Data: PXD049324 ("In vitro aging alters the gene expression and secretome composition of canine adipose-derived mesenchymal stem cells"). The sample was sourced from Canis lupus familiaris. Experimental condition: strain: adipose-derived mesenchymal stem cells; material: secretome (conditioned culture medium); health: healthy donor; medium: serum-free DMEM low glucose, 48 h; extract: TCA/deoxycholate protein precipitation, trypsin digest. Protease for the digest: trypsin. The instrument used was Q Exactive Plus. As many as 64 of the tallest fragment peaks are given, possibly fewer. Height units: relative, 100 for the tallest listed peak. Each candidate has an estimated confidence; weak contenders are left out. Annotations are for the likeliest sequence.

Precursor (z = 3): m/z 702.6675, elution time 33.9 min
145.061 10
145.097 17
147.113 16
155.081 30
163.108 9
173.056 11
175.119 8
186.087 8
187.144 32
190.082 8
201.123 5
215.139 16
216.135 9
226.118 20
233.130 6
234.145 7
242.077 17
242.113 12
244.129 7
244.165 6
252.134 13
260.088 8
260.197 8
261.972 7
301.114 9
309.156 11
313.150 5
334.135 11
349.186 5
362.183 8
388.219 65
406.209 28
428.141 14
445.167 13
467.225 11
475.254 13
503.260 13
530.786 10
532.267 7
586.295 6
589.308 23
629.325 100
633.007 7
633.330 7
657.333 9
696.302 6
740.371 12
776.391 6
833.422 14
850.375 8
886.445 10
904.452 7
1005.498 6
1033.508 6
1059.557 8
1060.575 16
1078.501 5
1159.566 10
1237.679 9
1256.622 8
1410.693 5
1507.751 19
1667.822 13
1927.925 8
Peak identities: y1 +K (147.11), y4 +P(+15.99)GA (388.22), y5 +S (475.25), y6 +G (532.27), y7 +P (629.33), y8 +F (776.39), y9 +G (833.42), y10 +A (904.45), y11 +T (1005.50), y11++ (503.26), y13 +PG (1159.57), y14 +P (1256.62), y15++ +G (657.33), y16 +P (1410.69), y17 +P (1507.75), b2 +GS (145.06), b3 +D (260.09), b5 +GQ (445.17), b8 +PGP (696.30), b10 +PG (850.38), y2-NH3 (201.12), y10-H2O (886.45), b3-H2O (242.08), b5-NH3 (428.14), int. PG (155.08), int. DG (173.06), int. GQ (186.09), int. QP (226.12), int. PGS (242.11), int. PGP (252.13), int. DGQ (301.11), int. GPPG (309.16), int. PGPP (349.19), int. PGPPG (406.21)
Sequence: GSDGQPGPPGPPGTAGFPGSP(+15.99)GAK - 0.55 or something else - 0.45